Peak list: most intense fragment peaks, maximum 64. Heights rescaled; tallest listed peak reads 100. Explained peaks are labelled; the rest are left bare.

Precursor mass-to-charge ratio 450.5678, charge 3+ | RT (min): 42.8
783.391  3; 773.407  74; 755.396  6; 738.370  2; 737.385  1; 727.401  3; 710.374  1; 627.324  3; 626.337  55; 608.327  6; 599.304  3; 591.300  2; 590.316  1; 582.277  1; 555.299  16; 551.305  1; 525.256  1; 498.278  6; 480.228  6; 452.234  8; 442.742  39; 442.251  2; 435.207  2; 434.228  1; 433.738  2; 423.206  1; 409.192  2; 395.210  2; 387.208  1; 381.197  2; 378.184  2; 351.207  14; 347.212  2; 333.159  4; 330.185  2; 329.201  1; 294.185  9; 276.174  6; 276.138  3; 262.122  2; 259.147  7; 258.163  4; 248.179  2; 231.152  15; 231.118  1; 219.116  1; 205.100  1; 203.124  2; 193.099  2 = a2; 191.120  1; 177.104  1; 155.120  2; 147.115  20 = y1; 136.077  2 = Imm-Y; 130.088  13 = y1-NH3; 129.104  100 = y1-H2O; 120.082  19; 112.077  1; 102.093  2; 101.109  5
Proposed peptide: GYMVMNSIAVHK
Reliability: low, 60%
Observed mass: 1348.682 Da

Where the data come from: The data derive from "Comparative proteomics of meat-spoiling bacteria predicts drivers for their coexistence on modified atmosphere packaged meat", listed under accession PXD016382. The sample: material: bacterial cells; medium: meat simulation medium; time: exponential growth phase. Digestion was done with trypsin. Fragmentation was carried out by HCD, with Q Exactive HF-X as the instrument.